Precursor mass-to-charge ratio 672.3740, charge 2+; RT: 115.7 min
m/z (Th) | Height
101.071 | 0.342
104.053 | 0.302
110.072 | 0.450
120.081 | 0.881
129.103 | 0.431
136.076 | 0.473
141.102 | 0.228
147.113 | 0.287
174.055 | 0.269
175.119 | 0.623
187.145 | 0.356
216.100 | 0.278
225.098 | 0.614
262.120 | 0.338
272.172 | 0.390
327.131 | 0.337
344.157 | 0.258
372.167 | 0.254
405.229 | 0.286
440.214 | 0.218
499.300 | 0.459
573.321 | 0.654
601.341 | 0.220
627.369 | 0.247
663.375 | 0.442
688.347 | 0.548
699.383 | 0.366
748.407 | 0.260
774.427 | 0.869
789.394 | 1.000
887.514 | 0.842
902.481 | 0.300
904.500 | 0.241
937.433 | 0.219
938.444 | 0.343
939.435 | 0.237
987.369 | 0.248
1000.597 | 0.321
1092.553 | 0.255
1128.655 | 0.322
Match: QSGAIIFQPINR (99%)
Monoisotopic mass: 1342.7357 Da
Order taken from the database: Q1-S2, G3-A4, F7-Q8, P9-N11
Peak labels:
- 101.07: a1
- 120.08: F immonium
- 175.12: y1
- 216.10: b2
- 327.13: b4-NH3
- 344.16: b4
- 440.21: b5-NH3
- 499.30: y4
- 663.38: precursor-H2O++
- 699.38: b7-H2O
- 774.43: y6
- 887.51: y7
- 1000.60: y8
- 1128.66: y10

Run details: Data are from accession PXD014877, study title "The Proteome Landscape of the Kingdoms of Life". Experimental condition: organism: Gallus gallus; fraction: high-pH fraction 7. The peptides result from digestion with trypsin. The spectra come from Q Exactive, and fragmentation was by HCD.